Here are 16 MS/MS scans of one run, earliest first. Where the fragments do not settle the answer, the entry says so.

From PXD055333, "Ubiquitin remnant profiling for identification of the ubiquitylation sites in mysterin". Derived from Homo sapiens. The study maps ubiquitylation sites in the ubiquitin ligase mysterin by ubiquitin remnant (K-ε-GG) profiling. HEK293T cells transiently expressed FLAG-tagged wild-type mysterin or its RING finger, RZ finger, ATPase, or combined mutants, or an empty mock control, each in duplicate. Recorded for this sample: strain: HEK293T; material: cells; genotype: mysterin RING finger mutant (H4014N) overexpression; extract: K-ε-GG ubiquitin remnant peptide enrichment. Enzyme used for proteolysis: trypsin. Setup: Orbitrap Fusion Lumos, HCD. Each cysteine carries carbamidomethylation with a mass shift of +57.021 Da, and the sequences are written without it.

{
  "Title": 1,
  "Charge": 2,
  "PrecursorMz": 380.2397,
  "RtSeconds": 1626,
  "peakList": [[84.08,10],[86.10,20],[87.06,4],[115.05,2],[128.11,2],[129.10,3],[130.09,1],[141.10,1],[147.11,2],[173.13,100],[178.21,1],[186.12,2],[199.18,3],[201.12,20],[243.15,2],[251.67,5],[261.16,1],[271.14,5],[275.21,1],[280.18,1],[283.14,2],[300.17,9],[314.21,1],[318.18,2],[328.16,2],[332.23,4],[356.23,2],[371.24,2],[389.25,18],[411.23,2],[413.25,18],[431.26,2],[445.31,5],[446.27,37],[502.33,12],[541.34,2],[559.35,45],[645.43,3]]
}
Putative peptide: SILGNKK [highly likely]
Identified fragments: y1 at 147.11, y2 at 275.21, y3 at 389.25, y4 at 446.27, y5 at 559.35, y5++ at 280.18, b2 at 201.12, y1-H2O at 129.10, y1-NH3 at 130.09, y3-H2O at 371.24, a2 at 173.13, internal-NK at 243.15, internal-GNK at 300.17, internal-LGNK at 413.25, immonium K-NH3 at 84.08, immonium L/I at 86.10, immonium N at 87.06

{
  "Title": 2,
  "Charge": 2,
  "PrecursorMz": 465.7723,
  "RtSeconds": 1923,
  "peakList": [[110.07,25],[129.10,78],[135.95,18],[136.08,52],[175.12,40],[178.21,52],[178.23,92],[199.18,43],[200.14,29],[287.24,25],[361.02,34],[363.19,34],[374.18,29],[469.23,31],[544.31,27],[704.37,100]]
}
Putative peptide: no confident match

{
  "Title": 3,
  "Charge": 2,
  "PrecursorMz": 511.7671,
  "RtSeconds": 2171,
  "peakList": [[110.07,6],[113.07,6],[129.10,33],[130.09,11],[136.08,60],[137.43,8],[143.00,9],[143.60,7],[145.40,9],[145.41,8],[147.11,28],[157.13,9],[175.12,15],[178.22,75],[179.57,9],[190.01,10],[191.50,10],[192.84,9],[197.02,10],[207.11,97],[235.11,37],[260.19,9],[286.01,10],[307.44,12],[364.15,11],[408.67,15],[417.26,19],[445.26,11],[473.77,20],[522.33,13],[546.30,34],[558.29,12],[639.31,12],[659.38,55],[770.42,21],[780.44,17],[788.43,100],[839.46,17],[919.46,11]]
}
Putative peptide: AYEIEK(+114.04)R [more likely than not]; alternatively AYELEK(+114.04)R [less likely]
Identified fragments, taking the likeliest candidate: y1 at 175.12, y2 at 417.26, y3 at 546.30, y4 at 659.38, y5 at 788.43, b2 at 235.11, b3 at 364.15, a2 at 207.11, immonium Y at 136.08

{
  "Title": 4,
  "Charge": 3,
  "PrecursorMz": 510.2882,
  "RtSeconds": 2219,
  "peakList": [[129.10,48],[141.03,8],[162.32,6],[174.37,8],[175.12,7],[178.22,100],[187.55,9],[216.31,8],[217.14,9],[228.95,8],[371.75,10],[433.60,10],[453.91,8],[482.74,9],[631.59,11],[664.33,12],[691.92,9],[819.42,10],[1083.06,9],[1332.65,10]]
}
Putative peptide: no peptide assigned

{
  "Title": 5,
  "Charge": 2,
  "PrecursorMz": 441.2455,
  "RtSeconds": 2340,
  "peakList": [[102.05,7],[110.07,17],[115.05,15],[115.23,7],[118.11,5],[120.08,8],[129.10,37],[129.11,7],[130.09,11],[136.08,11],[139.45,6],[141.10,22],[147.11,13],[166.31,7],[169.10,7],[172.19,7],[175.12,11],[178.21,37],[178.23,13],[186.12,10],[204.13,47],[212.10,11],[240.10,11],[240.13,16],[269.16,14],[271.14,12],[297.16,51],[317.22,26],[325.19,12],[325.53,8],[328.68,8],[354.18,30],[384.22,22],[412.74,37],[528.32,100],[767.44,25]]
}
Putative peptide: (-17.03)-QK(+114.04)PNLGK [more likely than not]
Identified fragments: y1 at 147.11, y2 at 204.13, y3 at 317.22, y5 at 528.32, b2 at 354.18, y1-H2O at 129.10, y1-NH3 at 130.09, y2-H2O at 186.12, internal-PNL at 325.19

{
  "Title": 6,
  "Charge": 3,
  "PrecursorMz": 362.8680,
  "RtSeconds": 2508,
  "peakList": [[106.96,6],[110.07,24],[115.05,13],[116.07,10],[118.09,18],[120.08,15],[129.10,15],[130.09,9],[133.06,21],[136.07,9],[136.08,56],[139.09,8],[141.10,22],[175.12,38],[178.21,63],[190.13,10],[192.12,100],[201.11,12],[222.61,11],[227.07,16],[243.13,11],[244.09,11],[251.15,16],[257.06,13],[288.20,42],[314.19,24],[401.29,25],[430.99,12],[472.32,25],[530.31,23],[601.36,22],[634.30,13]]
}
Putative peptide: DQK(+114.04)EALLR [almost certain]
Identified fragments: y1 at 175.12, y2 at 288.20, y3 at 401.29, y4 at 472.32, y5 at 601.36, b2 at 244.09, b2-NH3 at 227.07

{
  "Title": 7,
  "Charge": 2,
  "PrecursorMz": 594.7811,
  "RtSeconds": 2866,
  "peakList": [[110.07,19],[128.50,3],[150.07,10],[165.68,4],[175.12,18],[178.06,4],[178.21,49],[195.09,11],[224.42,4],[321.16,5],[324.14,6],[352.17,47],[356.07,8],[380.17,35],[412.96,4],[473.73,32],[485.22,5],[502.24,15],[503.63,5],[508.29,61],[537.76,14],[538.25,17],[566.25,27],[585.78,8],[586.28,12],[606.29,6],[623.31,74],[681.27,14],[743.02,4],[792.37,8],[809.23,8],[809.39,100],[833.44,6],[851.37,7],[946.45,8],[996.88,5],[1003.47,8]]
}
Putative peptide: not identified

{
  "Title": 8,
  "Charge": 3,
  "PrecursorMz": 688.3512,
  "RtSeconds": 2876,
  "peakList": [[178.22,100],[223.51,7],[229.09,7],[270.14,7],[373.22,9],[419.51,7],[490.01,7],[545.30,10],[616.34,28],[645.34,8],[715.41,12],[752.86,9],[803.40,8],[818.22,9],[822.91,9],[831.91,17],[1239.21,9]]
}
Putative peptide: MGVPFLLHEDHLDVSPTR [about even]
Identified fragments: y3 at 373.22, b6 at 645.34, b13++ at 752.86

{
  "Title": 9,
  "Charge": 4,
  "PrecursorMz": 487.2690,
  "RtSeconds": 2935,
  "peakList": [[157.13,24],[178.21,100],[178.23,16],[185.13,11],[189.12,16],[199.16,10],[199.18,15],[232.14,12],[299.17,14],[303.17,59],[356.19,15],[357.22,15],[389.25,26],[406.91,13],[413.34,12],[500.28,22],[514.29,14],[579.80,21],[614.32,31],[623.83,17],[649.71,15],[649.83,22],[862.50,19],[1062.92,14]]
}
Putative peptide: KTEVVIYHGMSALQK(+114.04)K [less likely]; alternatively KTEVVIYHGMSALQKK(+114.04) [less likely]
Identified fragments, taking the likeliest candidate: y2 at 389.25, b9++ at 514.29, b10++ at 579.80, y3-NH3 at 500.28, b11-H2O++ at 614.32, b12-H2O++ at 649.83

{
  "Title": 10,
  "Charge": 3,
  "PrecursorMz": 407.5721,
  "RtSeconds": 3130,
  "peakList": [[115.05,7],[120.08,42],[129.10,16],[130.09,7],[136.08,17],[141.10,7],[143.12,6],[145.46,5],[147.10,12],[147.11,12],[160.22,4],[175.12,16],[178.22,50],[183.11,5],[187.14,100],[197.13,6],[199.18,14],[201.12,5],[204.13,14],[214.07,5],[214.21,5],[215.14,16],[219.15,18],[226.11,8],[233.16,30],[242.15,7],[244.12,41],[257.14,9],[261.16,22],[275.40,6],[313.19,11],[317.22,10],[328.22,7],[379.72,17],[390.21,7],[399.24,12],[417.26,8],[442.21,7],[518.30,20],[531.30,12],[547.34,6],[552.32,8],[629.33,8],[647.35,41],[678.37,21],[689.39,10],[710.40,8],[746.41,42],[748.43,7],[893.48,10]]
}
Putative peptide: TIIFVETK(+114.04)R [almost certain]
Identified fragments: y1 at 175.12, y2 at 417.26, y3 at 518.30, y4 at 647.35, y5 at 746.41, y6 at 893.48, b2 at 215.14, b3 at 328.22, y4-H2O at 629.33, b2-H2O at 197.13, a2 at 187.14, internal-IF-CO at 233.16, internal-IF at 261.16, immonium F at 120.08

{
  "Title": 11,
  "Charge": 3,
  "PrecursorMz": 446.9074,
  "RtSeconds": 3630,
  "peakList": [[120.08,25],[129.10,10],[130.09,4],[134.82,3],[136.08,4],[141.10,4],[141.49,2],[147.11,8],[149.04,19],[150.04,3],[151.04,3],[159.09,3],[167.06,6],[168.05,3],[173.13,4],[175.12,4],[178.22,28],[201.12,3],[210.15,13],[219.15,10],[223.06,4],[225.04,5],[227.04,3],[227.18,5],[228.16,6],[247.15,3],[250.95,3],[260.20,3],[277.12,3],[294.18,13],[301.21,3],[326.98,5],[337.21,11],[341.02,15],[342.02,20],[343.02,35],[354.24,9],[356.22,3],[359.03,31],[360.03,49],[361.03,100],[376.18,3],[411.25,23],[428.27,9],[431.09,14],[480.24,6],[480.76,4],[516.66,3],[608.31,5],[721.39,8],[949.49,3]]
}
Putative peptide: VFEK(+114.04)LQADFK [highly likely]
Identified fragments: y1 at 147.11, y2 at 294.18, y4 at 480.24, y5 at 608.31, y6 at 721.39, b2 at 247.15, b3 at 376.18, y1-H2O at 129.10, y1-NH3 at 130.09, a2 at 219.15, immonium F at 120.08

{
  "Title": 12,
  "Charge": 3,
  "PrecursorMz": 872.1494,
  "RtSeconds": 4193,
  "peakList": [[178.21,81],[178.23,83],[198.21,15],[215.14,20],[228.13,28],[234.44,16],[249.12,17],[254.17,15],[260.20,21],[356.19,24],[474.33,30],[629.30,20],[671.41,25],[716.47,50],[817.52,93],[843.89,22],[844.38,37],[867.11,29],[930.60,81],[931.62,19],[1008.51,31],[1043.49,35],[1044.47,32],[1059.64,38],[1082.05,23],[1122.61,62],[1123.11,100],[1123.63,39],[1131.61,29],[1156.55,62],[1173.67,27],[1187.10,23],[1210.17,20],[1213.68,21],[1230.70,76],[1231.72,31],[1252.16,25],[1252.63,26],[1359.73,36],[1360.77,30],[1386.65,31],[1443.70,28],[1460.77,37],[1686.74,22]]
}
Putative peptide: none found

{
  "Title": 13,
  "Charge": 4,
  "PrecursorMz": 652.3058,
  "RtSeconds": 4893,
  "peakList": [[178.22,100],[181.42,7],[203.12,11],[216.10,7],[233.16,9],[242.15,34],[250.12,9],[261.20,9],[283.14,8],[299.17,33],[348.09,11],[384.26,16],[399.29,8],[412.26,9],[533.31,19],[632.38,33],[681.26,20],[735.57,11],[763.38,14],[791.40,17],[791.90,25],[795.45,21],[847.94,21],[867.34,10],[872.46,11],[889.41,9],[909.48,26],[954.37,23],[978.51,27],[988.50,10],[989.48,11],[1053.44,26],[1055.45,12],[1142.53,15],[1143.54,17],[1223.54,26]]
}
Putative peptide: no peptide assigned

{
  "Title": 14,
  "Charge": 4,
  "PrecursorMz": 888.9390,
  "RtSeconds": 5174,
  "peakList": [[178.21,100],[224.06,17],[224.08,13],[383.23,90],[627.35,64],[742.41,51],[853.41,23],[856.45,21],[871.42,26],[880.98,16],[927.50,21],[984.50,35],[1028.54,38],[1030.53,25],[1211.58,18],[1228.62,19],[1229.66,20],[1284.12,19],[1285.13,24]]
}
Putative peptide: unassigned

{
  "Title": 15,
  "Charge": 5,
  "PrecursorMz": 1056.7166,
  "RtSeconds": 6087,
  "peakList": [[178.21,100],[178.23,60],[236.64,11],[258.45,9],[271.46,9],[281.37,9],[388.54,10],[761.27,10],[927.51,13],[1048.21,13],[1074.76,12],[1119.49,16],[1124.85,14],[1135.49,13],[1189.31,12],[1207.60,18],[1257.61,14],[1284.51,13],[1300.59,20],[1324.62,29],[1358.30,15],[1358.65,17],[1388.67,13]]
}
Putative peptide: no reliable match

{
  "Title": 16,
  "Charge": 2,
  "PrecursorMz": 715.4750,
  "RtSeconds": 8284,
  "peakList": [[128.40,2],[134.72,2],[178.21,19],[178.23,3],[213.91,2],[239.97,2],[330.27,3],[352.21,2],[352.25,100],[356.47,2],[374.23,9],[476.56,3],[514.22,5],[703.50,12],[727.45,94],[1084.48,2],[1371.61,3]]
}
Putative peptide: no peptide assigned